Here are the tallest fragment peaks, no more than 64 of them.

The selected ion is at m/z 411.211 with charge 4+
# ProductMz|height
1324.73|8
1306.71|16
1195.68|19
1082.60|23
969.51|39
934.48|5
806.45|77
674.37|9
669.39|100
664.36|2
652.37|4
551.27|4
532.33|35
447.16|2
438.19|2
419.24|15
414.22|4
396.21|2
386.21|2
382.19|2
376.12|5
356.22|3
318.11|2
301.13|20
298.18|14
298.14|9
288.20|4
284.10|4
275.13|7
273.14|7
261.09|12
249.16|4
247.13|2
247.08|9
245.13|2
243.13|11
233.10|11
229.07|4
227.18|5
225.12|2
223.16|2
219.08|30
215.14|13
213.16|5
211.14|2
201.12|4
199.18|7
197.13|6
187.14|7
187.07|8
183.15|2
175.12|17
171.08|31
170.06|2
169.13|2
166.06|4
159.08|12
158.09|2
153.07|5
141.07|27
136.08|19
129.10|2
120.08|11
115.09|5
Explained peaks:
  175.12 y1+ +R
  288.20 y2+ +L
  419.24 y3+ +M
  532.33 y4+ +L
  669.39 y5+ +H
  806.45 y6+ +H
  969.51 y7+ +Y
  1082.60 y8+ +L
  1195.68 y9+ +L
  1324.73 y10+ +E
  187.07 b2+ +AD
  318.11 b3+ +M
  447.16 b4+ +E
  158.09 y1-NH3+
  1306.71 y10-H2O+
  159.08 a2+
  199.18 LL-CO internal
  215.14 EL-CO internal
  219.08 DM-CO internal
  225.12 EL-H2O internal
  227.18 LL internal
  233.10 ME-CO internal
  243.13 EL internal
  245.13 LM internal
  247.08 DM internal
  247.13 HH-CO internal
  261.09 ME internal
  273.14 YH-CO internal
  275.13 HH internal
  301.13 YH internal
  356.22 ELL internal
  376.12 DME internal
  382.19 HLM internal
  414.22 LYH internal
  438.19 YHH internal
  136.08 Y immonium
Leading candidate: ADMELLYHHLMLR
Confidence: 99%
Alternatives: none found
PTMs: none; Molecular formula: C73H116N20O19S2; Bonds covered: 11 of 12; Protein: Linear gramicidin synthase subunit B (lgrB1, A0ABY3YSQ8); Species: Streptomyces rimosus; Neutral mass: 1640.815 Da; Order not fixed by the main ion series: A1-D2

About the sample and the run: Organism of origin: Streptomyces rimosus subsp. rimosus. Sample conditions: material: cells. Enzyme: trypsin. Spectra from Q Exactive HF. These are deconvoluted peaks, so an ion of higher charge, the precursor included, can appear at its 1+ m/z.